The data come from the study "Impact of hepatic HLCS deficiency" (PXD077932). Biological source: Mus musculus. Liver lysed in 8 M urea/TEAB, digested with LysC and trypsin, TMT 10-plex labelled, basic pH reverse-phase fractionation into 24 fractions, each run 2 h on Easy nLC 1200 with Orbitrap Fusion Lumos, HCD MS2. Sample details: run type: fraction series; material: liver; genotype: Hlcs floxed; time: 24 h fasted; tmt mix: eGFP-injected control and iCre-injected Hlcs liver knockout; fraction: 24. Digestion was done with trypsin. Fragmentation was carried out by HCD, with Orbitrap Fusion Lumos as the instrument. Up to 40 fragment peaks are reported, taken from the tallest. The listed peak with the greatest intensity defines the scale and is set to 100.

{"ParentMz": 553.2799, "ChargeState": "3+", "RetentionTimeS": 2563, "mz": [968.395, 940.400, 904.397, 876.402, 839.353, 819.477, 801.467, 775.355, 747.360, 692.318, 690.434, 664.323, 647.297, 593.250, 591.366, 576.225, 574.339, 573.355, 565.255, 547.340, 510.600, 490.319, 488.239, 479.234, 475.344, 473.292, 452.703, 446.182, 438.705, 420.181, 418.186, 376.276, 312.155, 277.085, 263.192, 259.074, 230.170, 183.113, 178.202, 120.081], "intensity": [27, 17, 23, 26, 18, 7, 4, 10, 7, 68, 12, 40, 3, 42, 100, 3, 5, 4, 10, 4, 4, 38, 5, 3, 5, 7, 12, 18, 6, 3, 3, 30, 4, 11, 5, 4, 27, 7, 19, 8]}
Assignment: RC[+57.0215]EFVM[+15.9949]EVTNK[+229.1629] (confidence 0.99)
PTMs: carbamidomethylation on C2, oxidation on M6 and a TMT 6/10/11-plex tag on K11 | Chemical formula: C67[13C]4H117N18[15N]O22S2 | Calculated mass: 1656.8167 Da | Explained intensity: 83% | Protein: UTP--glucose-1-phosphate uridylyltransferase (Ugp2, Q91ZJ5) | Protein positions: 275-285
Annotation: 120.081 -> immonium F | 230.170 -> intact tag | 259.074 -> internal-M[+15.9949]E-H2O | 277.085 -> internal-M[+15.9949]E | 376.276 -> y(1) | 418.186 -> a(3) | 420.181 -> b(6)++ | 446.182 -> b(3) | 473.292 -> y(2)-NH3 | 490.319 -> y(2) | 565.255 -> a(4) | 573.355 -> y(3)-H2O | 574.339 -> y(3)-NH3 | 576.225 -> b(4)-NH3 | 591.366 -> y(3) | 593.250 -> b(4) | 664.323 -> a(5) | 690.434 -> y(4) | 692.318 -> b(5) | 775.355 -> b(6)-CH4SO | 801.467 -> y(5)-H2O | 819.477 -> y(5) | 839.353 -> b(6) | 904.397 -> b(7)-CH4SO | 940.400 -> a(7) | 968.395 -> b(7)